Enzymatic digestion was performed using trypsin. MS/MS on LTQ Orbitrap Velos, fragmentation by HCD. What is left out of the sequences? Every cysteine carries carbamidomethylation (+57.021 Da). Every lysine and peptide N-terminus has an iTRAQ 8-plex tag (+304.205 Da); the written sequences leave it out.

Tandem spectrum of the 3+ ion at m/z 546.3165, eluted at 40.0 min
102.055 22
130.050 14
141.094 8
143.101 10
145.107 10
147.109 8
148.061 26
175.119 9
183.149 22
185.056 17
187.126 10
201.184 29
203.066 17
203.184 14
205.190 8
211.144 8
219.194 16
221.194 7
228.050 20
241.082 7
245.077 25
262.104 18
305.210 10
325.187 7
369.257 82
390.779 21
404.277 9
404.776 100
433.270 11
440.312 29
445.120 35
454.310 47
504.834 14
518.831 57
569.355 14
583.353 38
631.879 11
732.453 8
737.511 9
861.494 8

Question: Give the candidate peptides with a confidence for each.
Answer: KAVEEPLNE (prob. 0.99)

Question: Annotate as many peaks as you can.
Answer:
102.055 → immonium E
130.050 → y1-H2O
148.061 → y1
183.149 → int(PL-CO)
211.144 → int(PL)
245.077 → y2-NH3
262.104 → y2
305.210 → intact tag
325.187 → int(PLN)
369.257 → b1^2
404.776 → b2^2
454.310 → b3^2
518.831 → b4^2
583.353 → b5^2
631.879 → b6^2
737.511 → b1

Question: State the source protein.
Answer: Leukocyte surface antigen CD47 (Cd47, A0A8L2R5X3, Rattus norvegicus), residues 340 to 348.

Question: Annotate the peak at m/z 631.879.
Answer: Peak m/z 631.879 -> b6^2: the first 6 residues (KAVEEP), charge 2+.

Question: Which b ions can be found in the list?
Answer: b1, b2, b3, b4, b5 and b6.